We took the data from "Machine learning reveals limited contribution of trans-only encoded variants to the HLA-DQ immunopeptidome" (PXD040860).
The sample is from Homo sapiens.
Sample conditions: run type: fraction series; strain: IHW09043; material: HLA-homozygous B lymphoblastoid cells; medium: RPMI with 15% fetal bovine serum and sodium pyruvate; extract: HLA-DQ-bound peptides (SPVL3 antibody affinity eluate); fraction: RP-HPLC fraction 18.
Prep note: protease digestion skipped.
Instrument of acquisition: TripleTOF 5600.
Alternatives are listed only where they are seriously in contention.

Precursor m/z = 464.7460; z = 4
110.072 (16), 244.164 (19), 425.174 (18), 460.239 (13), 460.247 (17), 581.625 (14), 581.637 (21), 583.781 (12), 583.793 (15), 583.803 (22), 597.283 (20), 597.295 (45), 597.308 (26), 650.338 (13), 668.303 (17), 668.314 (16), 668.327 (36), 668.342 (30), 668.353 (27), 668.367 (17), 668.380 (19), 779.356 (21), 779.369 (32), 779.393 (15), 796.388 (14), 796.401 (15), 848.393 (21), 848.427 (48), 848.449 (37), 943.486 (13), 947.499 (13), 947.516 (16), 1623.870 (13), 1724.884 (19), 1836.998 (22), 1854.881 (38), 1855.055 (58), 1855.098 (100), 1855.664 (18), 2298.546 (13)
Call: IGTEGPHVGLVQASEHPK
How sure: 0.90
Close rivals: -
Modifications: none
Calculated monoisotopic mass: 1854.9588 Da
Precursor error: -2.1 ppm
Intensity explained: 30%
From protein: Cochlin (COCH, O43405)
Species: Homo sapiens
Precursor neutral mass: 1854.955 Da
Residues the ladder does not order: G2-G9, L10-V11, S14-H16, P17-K18
Fragment ions: 110.072: imm(H); 244.164: y2; 460.247: parent-H2O⁴⁺; 581.637: y17³⁺; 597.295: y5; 650.338: y6-H2O; 668.342: y6; 779.369: y7-NH3; 796.401: y7; 848.427: b9; 943.486: b10-H2O; 1724.884: y17-H2O